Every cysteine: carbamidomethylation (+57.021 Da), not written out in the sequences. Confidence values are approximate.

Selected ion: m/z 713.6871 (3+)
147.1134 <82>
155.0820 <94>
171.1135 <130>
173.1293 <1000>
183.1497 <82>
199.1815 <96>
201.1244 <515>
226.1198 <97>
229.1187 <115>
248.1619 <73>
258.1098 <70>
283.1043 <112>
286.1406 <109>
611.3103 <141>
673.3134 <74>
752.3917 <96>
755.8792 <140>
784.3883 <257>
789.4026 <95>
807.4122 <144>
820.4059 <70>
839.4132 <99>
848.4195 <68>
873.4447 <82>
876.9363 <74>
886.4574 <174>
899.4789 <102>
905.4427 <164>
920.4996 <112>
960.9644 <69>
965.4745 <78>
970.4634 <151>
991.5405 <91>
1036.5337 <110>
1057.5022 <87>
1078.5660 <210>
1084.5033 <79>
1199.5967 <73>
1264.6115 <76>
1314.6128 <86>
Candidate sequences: {"SLEGGGAGPVDYHLLM[Oxidation]MFTK": "low", "SLEGGGAGPVDYHLLMM[Oxidation]FTK": "low"}
These differ only in where the modification sits.
Protein match: Xyloside xylosyltransferase 1 (XXYLT1, Q8NBI6)
Location: 88-107
Annotation for the leading candidate: [(147.1134, "y1"), (155.0820, "GP internal"), (173.1293, "a2"), (201.1244, "b2"), (226.1198, "AGP internal"), (248.1619, "y2"), (673.3134, "y5"), (752.3917, "y13-CH4SO++"), (755.8792, "y12++"), (784.3883, "y13++"), (807.4122, "b10-H2O"), (839.4132, "y15-H2O++"), (848.4195, "y15++"), (873.4447, "y17-CH4SO++"), (876.9363, "y16++"), (899.4789, "y7"), (905.4427, "y17++"), (960.9644, "y18-H2O++"), (1036.5337, "y8"), (1199.5967, "y9")]

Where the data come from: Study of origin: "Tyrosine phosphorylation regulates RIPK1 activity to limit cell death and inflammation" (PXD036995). Taxonomy: Homo sapiens. Recorded for this sample: strain: HEK293T; material: cells; genotype: overexpression of Flag-tagged human RIPK1; treatment: anti-Flag pull-down of Flag-RIPK1; extract: anti-Flag immunoprecipitate, in-gel tryptic digest. Digestion of the proteins employed trypsin. The instrument in this experiment was Orbitrap Fusion; ions were fragmented by HCD.